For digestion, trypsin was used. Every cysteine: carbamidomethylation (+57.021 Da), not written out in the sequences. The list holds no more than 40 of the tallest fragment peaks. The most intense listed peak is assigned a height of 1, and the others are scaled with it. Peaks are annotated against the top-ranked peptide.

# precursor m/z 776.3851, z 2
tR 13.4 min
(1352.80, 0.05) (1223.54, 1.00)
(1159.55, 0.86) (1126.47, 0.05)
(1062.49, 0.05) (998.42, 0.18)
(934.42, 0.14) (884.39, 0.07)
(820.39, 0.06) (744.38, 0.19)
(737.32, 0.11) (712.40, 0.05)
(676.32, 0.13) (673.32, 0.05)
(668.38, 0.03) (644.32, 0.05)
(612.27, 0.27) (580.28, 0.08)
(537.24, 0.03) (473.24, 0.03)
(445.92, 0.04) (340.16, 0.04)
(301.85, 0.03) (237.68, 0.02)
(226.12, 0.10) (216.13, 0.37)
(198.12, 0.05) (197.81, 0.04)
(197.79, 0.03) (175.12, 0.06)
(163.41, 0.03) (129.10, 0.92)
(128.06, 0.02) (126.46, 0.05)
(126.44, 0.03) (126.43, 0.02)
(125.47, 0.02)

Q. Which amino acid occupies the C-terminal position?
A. R = arginine.

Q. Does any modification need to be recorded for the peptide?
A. Yes. Modification list: oxidation on M10.

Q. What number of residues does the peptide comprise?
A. Residue count: 13.

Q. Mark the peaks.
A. 175.12 y1 | 537.24 y4 | 737.32 y6 | 884.39 y7 | 998.42 y8 | 1223.54 y10 | 612.27 y10 2+ | 676.32 y11 2+ | 473.24 y4-CH4SO | 673.32 y6-CH4SO | 820.39 y7-CH4SO | 1062.49 y9-CH4SO | 1159.55 y10-CH4SO | 580.28 y10-CH4SO 2+ | 644.32 y11-CH4SO 2+ | 744.38 parent-CH4SO 2+ | 340.16 internal-PQN

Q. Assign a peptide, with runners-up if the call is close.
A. {"LSKPQNFAEM[Oxidation]QSR": "almost certain, 99%"}